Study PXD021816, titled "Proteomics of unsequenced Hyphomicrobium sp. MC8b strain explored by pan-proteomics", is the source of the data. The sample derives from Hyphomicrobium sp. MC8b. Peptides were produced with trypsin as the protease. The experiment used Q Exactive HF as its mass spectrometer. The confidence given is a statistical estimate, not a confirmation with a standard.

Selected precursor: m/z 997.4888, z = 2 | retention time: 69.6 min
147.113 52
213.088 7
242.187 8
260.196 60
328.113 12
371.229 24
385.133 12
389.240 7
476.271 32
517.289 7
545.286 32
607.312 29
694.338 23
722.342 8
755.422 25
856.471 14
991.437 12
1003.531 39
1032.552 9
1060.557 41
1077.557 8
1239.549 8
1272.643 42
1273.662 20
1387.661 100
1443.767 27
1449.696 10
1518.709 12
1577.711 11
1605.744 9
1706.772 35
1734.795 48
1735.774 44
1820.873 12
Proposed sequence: not identified